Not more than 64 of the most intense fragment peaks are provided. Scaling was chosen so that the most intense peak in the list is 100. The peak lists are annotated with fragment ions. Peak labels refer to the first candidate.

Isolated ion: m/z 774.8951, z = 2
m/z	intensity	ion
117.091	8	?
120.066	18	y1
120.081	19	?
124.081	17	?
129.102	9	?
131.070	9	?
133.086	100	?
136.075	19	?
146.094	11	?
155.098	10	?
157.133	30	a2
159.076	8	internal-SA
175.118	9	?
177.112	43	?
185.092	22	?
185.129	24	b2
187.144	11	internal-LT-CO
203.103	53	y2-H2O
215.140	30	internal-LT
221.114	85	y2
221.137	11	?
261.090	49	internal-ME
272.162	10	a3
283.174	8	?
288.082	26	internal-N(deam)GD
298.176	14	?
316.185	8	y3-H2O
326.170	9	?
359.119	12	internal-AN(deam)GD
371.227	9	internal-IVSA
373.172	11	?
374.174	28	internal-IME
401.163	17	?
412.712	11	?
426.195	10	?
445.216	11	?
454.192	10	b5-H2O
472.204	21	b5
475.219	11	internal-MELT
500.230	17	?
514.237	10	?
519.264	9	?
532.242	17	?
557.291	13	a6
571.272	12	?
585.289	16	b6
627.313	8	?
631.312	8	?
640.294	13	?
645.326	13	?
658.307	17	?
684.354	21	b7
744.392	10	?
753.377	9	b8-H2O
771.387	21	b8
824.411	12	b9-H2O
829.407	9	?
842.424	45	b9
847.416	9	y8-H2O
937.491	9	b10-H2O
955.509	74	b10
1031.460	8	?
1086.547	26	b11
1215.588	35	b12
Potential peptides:
1. LAN(deam)GDIVSAIMELTT (prob. 95%)
Mass error: +0.2 ppm
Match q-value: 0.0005
Precursor neutral mass: 1547.776 Da

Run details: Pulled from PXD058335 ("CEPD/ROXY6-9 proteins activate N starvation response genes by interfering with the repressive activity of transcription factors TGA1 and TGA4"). Organism of origin: Arabidopsis thaliana. Experimental condition: strain: Col-0; material: root; treatment: biotin 150 µM, 1 h; extract: streptavidin pull-down of biotinylated proteins. The proteins had been digested by trypsin. These spectra were measured on Q Exactive HF. Processing: isotope clusters collapsed and converted to charge 1; other peaks left as measured.